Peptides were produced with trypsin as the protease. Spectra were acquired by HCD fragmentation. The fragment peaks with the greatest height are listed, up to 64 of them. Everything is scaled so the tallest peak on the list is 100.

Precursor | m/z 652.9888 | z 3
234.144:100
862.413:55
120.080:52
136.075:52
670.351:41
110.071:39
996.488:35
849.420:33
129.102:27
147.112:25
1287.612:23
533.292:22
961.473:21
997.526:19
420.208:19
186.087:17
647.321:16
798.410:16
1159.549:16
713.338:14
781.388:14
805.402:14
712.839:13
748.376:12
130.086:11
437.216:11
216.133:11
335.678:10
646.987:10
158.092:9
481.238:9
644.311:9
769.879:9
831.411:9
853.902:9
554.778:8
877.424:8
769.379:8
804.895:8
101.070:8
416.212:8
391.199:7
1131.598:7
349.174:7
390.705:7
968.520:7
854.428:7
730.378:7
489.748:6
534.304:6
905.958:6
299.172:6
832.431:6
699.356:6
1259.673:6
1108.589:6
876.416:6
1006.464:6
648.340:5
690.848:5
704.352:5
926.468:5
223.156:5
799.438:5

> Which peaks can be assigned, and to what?
147.112 [y1 +K], 234.144 [y2 +S], 349.174 [y3 +D], 420.208 [y4 +A], 533.292 [y5 +L], 670.351 [y6 +H], 335.678 [y6^2+], 798.410 [y7 +Q], 961.473 [y8 +Y], 481.238 [y8^2+], 554.778 [y9^2+ +F], 186.087 [b2 +AN], 647.321 [b6], 748.376 [b7 +T], 849.420 [b8 +T], 996.488 [b9 +F], 1159.549 [b10 +Y], 1287.612 [b11 +Q], 644.311 [b11^2+], 712.839 [b12^2+ +H], 769.379 [b13^2+ +L], 804.895 [b14^2+ +A], 862.413 [b15^2+ +D], 129.102 [y1-H2O], 130.086 [y1-NH3], 216.133 [y2-H2O], 781.388 [y7-NH3], 390.705 [y7-H2O^2+], 391.199 [y7-NH3^2+], 831.411 [b8-H2O], 416.212 [b8-H2O^2+], 489.748 [b9-H2O^2+], 853.902 [b15-NH3^2+], 158.092 [a2], 646.987 [prec-H2O^3+], 437.216 [internal-HLAD], 101.070 [immonium Q], 110.071 [immonium H], 120.080 [immonium F], 136.075 [immonium Y], 713.338 [b12^2+ isotope], 769.879 [b13^2+ isotope], 805.402 [b14^2+ isotope]

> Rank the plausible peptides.
ANSRFATTFYQHLADSK
Confidence: 0.99

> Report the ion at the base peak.
For m/z 234.144, the assignment is y2: the last 2 residues (SK), charge 1+.

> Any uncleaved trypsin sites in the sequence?
Missed sites: 1, after R4.

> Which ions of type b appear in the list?
b2, b6, b7, b8, b9, b10, b11, b12, b13, b14 and b15.

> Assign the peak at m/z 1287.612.
m/z: 1287.612 | Ion: b11 | Description: the first 11 residues (ANSRFATTFYQ), charge 1+